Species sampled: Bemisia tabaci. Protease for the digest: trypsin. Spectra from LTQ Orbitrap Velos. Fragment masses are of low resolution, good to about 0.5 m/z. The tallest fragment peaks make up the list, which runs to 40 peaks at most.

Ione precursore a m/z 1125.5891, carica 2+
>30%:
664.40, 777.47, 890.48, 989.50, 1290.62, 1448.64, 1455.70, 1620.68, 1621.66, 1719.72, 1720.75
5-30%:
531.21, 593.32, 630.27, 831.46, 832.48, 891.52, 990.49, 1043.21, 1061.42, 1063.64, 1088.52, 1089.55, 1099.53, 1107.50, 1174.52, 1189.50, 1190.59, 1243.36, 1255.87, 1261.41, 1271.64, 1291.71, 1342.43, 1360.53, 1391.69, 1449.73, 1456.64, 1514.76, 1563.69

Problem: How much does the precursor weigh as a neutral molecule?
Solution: Result 2249.164 Da; calc: (m/z − 1.00728) × 2.

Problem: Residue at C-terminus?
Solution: Lysine (K).

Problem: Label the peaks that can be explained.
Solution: 593.32 = y5, 664.40 = y6, 777.47 = y7, 890.48 = y8, 989.50 = y9, 1088.52 = y10, 1189.50 = y11, 1290.62 = y12, 1391.69 = y13, 1448.64 = y14, 1563.69 = y15, 1620.68 = y16, 1719.72 = y17, 531.21 = b5, 630.27 = b6, 1061.42 = b11, 1261.41 = b13, 1360.53 = b14, 1043.21 = b11-H2O, 1243.36 = b13-H2O, 1342.43 = b14-H2O, 1455.70 = b15-H2O, 891.52 = y8 isotope, 990.49 = y9 isotope, 1089.55 = y10 isotope, 1190.59 = y11 isotope, 1291.71 = y12 isotope, 1449.73 = y14 isotope, 1621.66 = y16 isotope, 1720.75 = y17 isotope

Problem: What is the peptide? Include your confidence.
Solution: {"SQDAEVGDGTTTVVLLAGEFLK": "90%"}

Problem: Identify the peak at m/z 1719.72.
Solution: The annotation at m/z 1719.72 is y17, which stands for the last 17 residues (VGDGTTTVVLLAGEFLK), charge 1+.

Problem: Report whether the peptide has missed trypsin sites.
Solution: No.

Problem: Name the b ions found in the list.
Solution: b5, b6, b11, b13 and b14.

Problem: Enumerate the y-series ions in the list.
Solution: y5, y6, y7, y8, y9, y10, y11, y12, y13, y14, y15, y16 and y17.